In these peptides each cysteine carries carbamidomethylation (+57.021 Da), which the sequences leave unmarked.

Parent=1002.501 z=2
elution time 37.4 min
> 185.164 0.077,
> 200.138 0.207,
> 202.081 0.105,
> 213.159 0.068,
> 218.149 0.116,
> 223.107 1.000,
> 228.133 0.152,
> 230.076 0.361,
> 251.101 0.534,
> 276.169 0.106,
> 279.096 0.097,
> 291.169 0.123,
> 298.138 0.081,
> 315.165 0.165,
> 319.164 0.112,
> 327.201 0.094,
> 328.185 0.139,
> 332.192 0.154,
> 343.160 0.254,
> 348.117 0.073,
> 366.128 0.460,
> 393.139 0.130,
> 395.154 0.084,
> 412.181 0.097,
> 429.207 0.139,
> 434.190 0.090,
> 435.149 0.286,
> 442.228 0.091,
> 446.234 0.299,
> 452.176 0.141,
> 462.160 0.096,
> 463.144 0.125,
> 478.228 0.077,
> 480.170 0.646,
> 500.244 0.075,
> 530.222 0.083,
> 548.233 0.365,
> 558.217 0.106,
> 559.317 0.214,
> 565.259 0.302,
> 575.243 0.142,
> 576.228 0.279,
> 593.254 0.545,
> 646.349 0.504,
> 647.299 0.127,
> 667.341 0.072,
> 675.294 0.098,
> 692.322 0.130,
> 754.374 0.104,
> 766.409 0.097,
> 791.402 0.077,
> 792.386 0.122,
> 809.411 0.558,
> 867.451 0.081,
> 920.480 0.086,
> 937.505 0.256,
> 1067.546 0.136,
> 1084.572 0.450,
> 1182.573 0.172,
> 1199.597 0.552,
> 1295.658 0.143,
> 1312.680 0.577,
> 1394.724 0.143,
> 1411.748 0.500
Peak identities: y2 +AK (218.149) | y3 +N (332.192) | y4 +N (446.234) | y5 +L (559.317) | y6 +S (646.349) | y7 +Y (809.411) | y8 +K (937.505) | y9 +F (1084.572) | y10 +D (1199.597) | y11 +I (1312.680) | y12 +V (1411.748) | b2 +SY (251.101) | b3 +D (366.128) | b4 +N (480.170) | b5 +I (593.254) | b6 +V (692.322) | y2-H2O (200.138) | y3-NH3 (315.165) | y4-NH3 (429.207) | y7-H2O (791.402) | y7-NH3 (792.386) | y8-NH3 (920.480) | y9-NH3 (1067.546) | y10-NH3 (1182.573) | y11-NH3 (1295.658) | y12-NH3 (1394.724) | b3-H2O (348.117) | b4-H2O (462.160) | b4-NH3 (463.144) | b5-H2O (575.243) | b5-NH3 (576.228) | b6-NH3 (675.294) | a2 (223.107) | a4 (452.176) | a5 (565.259) | IV-CO internal (185.164) | DN-CO internal (202.081) | IV internal (213.159) | NI internal (228.133) | DN internal (230.076) | FK internal (276.169) | YD internal (279.096) | NIV internal (327.201) | VID internal (328.185) | DNI internal (343.160) | YDN internal (393.139) | DNIV internal (442.228) | YSLN internal (478.228)
Leading candidate: SYDNIVIDFKYSLNNAK
Assignment confidence: firm, 99%
Other contenders: -
Modified residues: none; Share of listed intensity explained: 86%; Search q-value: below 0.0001; Measured neutral mass: 2002.987 Da; Residues whose order the peaks leave open: S1-Y2, A16-K17

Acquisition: Species of origin: Flavobacterium johnsoniae UW101. Sample details: strain: UW101; material: soluble fraction; extract: SDS-PAGE gel bands, trypsin digest. Protease for the digest: trypsin. Acquisition instrument: Orbitrap Fusion Lumos.